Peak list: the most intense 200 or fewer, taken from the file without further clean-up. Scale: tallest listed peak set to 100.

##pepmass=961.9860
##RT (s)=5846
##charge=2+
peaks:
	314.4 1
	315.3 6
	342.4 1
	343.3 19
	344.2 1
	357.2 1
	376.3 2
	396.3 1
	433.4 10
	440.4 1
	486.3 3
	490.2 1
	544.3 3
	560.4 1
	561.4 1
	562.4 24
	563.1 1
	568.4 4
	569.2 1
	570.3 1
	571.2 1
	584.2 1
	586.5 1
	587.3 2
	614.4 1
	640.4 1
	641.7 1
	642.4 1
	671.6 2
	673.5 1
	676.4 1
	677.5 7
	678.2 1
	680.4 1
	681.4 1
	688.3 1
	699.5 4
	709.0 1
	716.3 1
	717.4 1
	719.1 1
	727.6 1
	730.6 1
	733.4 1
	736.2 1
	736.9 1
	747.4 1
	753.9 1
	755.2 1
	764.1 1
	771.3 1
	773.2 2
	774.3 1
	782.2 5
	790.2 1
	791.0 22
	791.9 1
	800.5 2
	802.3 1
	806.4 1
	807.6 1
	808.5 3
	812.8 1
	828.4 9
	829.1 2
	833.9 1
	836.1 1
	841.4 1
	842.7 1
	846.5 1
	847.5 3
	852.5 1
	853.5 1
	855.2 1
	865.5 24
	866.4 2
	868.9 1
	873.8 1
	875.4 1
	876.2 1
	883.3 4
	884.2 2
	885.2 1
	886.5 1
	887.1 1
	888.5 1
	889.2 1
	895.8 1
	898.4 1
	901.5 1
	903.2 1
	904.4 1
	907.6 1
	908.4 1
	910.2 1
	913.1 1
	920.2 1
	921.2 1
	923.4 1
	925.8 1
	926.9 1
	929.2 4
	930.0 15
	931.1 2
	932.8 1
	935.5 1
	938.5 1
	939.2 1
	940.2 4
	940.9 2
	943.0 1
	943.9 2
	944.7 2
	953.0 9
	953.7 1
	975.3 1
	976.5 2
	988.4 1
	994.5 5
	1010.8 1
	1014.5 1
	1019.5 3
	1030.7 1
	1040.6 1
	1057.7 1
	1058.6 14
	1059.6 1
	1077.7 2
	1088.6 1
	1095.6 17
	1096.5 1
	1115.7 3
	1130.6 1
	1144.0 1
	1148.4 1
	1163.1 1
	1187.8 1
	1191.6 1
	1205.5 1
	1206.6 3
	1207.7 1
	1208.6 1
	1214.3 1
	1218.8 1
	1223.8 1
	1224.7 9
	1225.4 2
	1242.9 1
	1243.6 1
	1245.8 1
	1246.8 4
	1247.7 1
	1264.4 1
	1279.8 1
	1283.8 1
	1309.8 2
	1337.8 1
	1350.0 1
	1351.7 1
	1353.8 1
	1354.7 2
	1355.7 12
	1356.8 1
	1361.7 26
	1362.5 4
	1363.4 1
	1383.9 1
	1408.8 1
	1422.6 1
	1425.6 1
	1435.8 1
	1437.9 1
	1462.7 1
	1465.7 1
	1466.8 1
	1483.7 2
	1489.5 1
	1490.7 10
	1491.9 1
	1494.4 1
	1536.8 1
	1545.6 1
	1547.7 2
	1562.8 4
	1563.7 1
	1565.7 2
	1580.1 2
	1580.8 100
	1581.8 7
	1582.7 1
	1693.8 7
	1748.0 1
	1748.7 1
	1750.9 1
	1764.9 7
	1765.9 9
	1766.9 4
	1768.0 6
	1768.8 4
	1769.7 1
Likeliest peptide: [+229.1629]-LPQMETEGMDEGK[+229.1629] (99%)
Modified residues: a TMT 6/10/11-plex tag on the N-terminus and a TMT 6/10/11-plex tag on K13
Theoretical neutral mass: 1921.9531 Da
Error: +2.3 ppm
Bond coverage: 10 of 12
Protein match: E3 ubiquitin-protein ligase UBR4 (UBR4, Q5T4S7)
Order not shown by the fragments: P2-Q3, G12-K13
Peak identities: a1 315.3, b1 343.3, y2 433.4, y3-18 544.3, y3 562.4, b3 568.4, y4 677.5, b4 699.5, y12^2+ 791.0, y5 808.5, b5 828.4, y6-18 847.5, y6 865.5, y6 13C 866.4, p-18^2+ 953.0, y7-18 976.5, y7 994.5, b7 1058.6, b7 13C 1059.6, y8 1095.6, y8 13C 1096.5, b8 1115.7, y9-18 1206.6, y9-18 13C 1207.7, y9 1224.7, b9 1246.8, b9 13C 1247.7, y10 1355.7, y10 13C 1356.8, b10 1361.7, b10 13C 1362.5, b11 1490.7, b11 13C 1491.9, y12-18 1562.8, y12-18 13C 1563.7, y12 1580.8, y12 13C 1581.8

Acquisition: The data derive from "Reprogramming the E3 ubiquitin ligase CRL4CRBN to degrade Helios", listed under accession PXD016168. Species of origin: Homo sapiens. Sample details: run type: fraction series; strain: Jurkat; material: cells; health: T-cell acute lymphoblastic leukemia cell line; time: 4 hours; tmt channels: vehicle (DMSO) x3, ALV1 1 µM, ALV2 1 µM; fraction: 15. Digest: trypsin. Precursors were fragmented using CID; instrument: Orbitrap Fusion Lumos. Fragment m/z values are accurate only to about 0.5.